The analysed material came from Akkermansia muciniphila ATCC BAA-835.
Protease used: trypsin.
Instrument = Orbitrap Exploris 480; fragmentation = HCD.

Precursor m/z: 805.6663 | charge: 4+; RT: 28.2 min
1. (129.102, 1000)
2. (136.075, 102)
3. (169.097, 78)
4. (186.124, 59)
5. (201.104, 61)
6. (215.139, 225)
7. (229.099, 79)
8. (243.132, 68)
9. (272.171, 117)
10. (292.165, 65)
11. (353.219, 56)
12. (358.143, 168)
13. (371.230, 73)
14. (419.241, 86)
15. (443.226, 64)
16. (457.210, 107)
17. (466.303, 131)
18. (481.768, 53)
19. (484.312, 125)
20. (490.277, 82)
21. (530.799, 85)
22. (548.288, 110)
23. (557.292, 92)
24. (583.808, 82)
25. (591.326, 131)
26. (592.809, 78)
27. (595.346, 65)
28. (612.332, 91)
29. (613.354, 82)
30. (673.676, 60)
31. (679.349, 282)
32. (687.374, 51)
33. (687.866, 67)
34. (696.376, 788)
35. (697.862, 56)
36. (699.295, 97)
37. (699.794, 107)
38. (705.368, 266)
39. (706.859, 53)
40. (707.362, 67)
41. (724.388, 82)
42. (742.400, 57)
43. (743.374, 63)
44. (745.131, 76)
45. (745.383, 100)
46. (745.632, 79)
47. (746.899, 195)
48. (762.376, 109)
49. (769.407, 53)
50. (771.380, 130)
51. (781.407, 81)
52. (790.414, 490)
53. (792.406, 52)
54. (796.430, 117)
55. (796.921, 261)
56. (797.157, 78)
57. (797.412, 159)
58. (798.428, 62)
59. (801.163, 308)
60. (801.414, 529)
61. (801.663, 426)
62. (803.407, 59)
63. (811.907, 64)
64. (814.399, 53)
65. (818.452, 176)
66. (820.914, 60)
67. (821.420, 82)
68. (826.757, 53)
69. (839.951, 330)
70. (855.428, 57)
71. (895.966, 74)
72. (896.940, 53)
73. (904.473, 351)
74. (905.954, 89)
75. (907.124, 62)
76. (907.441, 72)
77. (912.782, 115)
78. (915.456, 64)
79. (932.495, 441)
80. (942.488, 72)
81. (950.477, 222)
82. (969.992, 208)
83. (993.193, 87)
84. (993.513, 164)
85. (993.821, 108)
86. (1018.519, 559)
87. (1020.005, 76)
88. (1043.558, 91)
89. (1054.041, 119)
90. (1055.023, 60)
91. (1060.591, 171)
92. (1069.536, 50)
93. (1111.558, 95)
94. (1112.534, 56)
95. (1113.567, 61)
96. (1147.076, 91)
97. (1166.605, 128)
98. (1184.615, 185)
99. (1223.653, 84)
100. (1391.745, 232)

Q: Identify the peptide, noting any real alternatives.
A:
1. ELKLEEGKADAPMEVSTPAYKNLNTAFPR [99%]

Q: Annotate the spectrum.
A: 136.075 imm Y, 169.097 internal AP, 186.124 internal GK, 201.104 internal PM-CO, 215.139 a2, 229.099 internal PM, 243.132 b2, 272.171 y2, 292.165 internal YK, 353.219 b3-H2O, 358.143 internal PME, 371.230 b3, 419.241 y3, 443.226 internal NLNT, 457.210 internal PMEV, 466.303 b4-H2O, 484.312 b4, 490.277 y4, 530.799 y9^2, 548.288 b10-H2O^2, 557.292 b10^2, 583.808 b11-H2O^2, 591.326 y5, 592.809 b11^2, 595.346 b5-H2O, 612.332 y10^2, 613.354 b5, 679.349 y18^3, 687.374 y12-H2O^2, 687.866 y12-NH3^2, 696.376 y12^2, 705.368 y6, 706.859 b13^2, 707.362 b13^2 M+1, 724.388 b6-H2O, 742.400 b6, 745.131 y27^4, 745.383 y27^4 M+1, 745.632 y27^4 M+2, 746.899 y13^2, 762.376 b14-H2O^2, 771.380 b14^2, 781.407 b7-H2O, 790.414 y14^2, 801.163 precursor-H2O^4, 801.414 precursor-H2O^4 M+1, 801.663 precursor-H2O^4 M+2, 811.907 b15-H2O^2, 818.452 y7, 820.914 b15^2, 821.420 b15^2 M+1, 826.757 y23^3, 839.951 y15^2, 855.428 b16-H2O^2, 895.966 y16-NH3^2, 904.473 y16^2, 905.954 b17-H2O^2, 912.782 y25^3, 932.495 y8, 950.477 y26^3, 969.992 y17^2, 1018.519 y18^2, 1043.558 y9-NH3, 1054.041 y19^2, 1060.591 y9, 1111.558 y20^2, 1147.076 y21^2, 1166.605 b11-H2O, 1184.615 b11, 1223.653 y10, 1391.745 y12